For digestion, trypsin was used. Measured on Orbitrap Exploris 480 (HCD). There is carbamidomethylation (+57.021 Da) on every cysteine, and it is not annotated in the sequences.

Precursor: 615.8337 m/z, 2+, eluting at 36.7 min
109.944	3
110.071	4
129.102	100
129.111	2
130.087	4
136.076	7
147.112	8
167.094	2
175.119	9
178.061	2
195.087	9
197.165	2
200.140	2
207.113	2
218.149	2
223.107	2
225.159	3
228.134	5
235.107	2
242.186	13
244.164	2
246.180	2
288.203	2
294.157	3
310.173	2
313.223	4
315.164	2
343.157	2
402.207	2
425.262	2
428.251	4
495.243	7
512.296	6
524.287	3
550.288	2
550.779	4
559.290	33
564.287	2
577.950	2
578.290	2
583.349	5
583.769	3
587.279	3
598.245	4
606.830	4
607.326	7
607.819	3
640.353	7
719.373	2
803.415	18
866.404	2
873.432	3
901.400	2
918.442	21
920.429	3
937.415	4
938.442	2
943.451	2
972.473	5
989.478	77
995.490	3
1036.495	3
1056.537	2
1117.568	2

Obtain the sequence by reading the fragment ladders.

The precursor has m/z 615.8337 and charge 2+, which gives a neutral mass of 1229.653 Da.

Here is the y series, read from the C-terminus and starting from water plus a proton (19.018):
y1 175.119: +156.101 = R
y2 288.203: +113.084 = L/I
y3 425.262: +137.059 = H
y4 512.296: +87.034 = S
y5 640.353: +128.057 = Q
y6 803.415: +163.062 = Y
y7 918.442: +115.027 = D
y8 989.478: +71.036 = A
y9 1117.568: +128.090 = K
Intact peptide (MH+) less the final y ion: 113.09 = L/I

b ions, from the N-terminus, starting at a proton (1.007):
b2 242.186: +241.179 = perhaps K + L/I (order unknown)
b3 313.223: +71.037 = A
b4 428.251: +115.028 = D
b6 719.373: +291.122 = perhaps Q + Y (order unknown)
b 1056.537: +337.164 = a gap of unknown composition
From the final b ion to the full peptide (MH+, water subtracted): 156.11 = R

Matched to LKADYQSHLR, 1229.652 Da calc. Telling L from I takes more than these masses.

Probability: 99%
Identified fragments:
* 110.071 = imm. H
* 136.076 = imm. Y
* 175.119 = y(1)
* 200.140 = internal KA
* 225.159 = b(2)-NH3
* 242.186 = b(2)
* 288.203 = y(2)
* 313.223 = b(3)
* 315.164 = internal KAD
* 402.207 = y(6)^2
* 425.262 = y(3)
* 428.251 = b(4)
* 495.243 = y(8)^2
* 512.296 = y(4)
* 550.288 = y(9)-H2O^2
* 550.779 = y(9)-NH3^2
* 559.290 = y(9)^2
* 606.830 = parent-H2O^2
* 640.353 = y(5)
* 719.373 = b(6)
* 803.415 = y(6)
* 918.442 = y(7)
* 989.478 = y(8)
* 1056.537 = b(9)
* 1117.568 = y(9)